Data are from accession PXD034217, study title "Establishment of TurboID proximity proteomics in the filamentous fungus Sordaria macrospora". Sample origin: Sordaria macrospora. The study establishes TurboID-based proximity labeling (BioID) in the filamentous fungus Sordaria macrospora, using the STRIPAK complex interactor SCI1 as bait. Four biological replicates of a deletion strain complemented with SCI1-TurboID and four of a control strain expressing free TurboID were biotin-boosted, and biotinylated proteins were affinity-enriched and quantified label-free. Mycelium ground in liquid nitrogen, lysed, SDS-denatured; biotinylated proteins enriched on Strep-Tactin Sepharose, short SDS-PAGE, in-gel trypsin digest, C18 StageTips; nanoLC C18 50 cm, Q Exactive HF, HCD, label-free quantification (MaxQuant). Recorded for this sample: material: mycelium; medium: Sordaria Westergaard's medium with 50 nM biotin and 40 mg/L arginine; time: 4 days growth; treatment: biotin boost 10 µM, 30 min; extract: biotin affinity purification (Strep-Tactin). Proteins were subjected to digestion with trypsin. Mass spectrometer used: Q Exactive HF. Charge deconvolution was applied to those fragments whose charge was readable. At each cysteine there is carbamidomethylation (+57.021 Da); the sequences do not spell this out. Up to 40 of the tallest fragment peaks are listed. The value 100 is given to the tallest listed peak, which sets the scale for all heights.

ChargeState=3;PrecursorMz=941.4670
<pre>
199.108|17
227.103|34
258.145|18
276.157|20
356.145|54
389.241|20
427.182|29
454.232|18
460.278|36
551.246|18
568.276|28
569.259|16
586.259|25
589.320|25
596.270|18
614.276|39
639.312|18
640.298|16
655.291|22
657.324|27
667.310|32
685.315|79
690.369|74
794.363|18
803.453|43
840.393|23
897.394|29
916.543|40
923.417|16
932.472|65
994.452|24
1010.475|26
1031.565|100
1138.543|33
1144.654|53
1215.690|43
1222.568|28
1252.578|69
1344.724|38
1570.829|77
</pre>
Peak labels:
y2: 276.157
y3: 389.241
y4: 460.278
y5: 589.320
y6: 690.369
y7: 803.453
y8: 916.543
y9: 1031.565
y10: 1144.654
y11: 1215.690
y12: 1344.724
y14: 1570.829
b7: 614.276
b8: 685.315
b10: 897.394
b11: 1010.475
b12: 1138.543
b13: 1252.578
y2-H2O: 258.145
b7-H2O: 596.270
b8-H2O: 667.310
a8: 657.324
int PE-CO: 199.108
int PE: 227.103
int PEE: 356.145
int PEEA: 427.182
int PDIQ: 454.232
int PDIQN: 568.276
int PEEALD: 655.291
Possible identities:
1. VGDEGGVAPDIQNPEEALDLITEAIEK (confidence 99%)
Molecular formula: C121H196N30O47
Theoretical neutral mass: 2821.3869 Da
Precursor error: -2.7 ppm
Source protein: Enolase (SMACR_00379, A0A8S8ZQ61)
Protein's organism: Sordaria macrospora
Specificity: one end was not made by the enzyme
Stretches of unproven order: V1-V7, P9-D10, P14-E15, E26-K27